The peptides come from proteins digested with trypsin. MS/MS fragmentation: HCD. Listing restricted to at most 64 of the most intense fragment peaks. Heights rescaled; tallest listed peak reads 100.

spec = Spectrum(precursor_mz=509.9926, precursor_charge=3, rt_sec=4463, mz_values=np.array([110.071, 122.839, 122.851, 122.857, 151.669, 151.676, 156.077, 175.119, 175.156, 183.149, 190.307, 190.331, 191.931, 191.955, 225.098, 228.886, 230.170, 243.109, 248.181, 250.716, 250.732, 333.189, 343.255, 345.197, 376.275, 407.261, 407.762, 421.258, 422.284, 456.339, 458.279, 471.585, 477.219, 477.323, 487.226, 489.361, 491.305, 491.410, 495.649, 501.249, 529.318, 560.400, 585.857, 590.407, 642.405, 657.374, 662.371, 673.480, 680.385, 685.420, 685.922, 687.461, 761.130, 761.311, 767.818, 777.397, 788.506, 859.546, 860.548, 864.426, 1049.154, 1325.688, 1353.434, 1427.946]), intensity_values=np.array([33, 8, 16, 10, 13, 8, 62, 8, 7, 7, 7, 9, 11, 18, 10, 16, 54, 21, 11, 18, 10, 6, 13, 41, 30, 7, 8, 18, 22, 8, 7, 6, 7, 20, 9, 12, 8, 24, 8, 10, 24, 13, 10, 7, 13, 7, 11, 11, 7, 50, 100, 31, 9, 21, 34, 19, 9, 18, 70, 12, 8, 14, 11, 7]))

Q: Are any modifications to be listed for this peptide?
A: Yes, list a TMT 6/10/11-plex tag on the N-terminus and a TMT 6/10/11-plex tag on K9.

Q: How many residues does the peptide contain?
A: Residue count: 9.

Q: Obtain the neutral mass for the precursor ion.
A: From (m/z − 1.00728) × 3 we get 1526.956 Da.

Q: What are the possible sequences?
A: (+229.16)-LLNDRPITK(+229.16)
Confidence: high, 99%

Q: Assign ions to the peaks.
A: 230.17 is intact tag; 343.26 is b1; 376.28 is y1; 421.26 is b5(2+); 422.28 is y5(2+); 456.34 is b2; 477.32 is y2; 590.41 is y3; 687.46 is y4

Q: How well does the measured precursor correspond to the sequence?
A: The theoretical value, m/z 509.9923, yields a relative error of +0.6 ppm.

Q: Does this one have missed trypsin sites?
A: Count: 0.

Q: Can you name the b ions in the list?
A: b1, b2 and b5.

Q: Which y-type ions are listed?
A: y1, y2, y3, y4 and y5.